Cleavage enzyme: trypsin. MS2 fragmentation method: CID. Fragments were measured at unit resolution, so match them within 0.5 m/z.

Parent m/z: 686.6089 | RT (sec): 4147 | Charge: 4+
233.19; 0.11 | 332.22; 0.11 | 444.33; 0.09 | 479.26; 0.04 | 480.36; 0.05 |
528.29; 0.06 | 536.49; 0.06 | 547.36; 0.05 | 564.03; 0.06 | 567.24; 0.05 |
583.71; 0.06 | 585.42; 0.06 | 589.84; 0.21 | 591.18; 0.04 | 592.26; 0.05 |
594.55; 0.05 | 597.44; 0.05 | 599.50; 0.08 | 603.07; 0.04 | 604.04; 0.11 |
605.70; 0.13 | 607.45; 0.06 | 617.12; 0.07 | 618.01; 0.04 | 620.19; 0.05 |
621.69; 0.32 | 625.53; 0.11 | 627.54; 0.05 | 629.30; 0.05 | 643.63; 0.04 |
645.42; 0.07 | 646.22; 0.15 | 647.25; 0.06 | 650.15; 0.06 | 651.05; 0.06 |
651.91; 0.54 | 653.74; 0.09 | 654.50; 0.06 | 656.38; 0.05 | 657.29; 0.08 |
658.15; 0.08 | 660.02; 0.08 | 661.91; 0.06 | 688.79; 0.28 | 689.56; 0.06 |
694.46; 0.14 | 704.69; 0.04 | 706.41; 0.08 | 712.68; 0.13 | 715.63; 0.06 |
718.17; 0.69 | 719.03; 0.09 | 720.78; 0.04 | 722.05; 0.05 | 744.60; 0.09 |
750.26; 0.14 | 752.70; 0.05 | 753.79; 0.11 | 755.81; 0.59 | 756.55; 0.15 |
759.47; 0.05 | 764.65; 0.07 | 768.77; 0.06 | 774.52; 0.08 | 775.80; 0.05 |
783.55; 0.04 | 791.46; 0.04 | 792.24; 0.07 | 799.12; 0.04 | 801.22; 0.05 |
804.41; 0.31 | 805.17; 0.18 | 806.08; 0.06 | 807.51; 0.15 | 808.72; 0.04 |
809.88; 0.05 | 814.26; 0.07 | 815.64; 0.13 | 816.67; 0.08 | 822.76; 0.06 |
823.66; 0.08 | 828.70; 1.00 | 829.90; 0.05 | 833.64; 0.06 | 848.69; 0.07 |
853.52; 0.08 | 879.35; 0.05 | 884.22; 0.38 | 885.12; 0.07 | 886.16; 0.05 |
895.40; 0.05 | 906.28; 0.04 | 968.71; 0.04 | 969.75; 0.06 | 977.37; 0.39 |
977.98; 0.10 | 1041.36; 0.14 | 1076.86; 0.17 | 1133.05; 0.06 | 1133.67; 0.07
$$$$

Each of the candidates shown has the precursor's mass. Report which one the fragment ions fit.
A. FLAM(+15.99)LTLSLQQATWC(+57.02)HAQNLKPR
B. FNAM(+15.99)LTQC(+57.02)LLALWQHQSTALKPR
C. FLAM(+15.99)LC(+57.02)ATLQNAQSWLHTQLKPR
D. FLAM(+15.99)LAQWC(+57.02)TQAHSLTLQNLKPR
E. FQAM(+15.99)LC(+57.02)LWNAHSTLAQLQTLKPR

Which one? D, FLAM(+15.99)LAQWC(+57.02)TQAHSLTLQNLKPR. How many b and y ions does each candidate match? 15 for A, 9 for B, 15 for C, 23 for D and 8 for E.

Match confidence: 0.99
Peaks accounted for: {"y21 3+": 828.70, "y18 3+": 718.17, "y19 3+ or y6": 755.81, "y16 3+": 651.91, "y16 2+ or b8": 977.37, "y15 2+": 884.22, "y14 2+": 804.41, "y15 3+": 589.84, "y18 2+": 1076.86, "y17 3+": 694.46, "y17 2+": 1041.36, "y13 2+": 753.79, "b3": 332.22, "a2": 233.19, "y11 2+": 653.74, "y13-H2O 2+": 744.60, "y8": 969.75, "y5": 627.54, "b5": 592.26, "b4": 479.26, "b7": 791.46}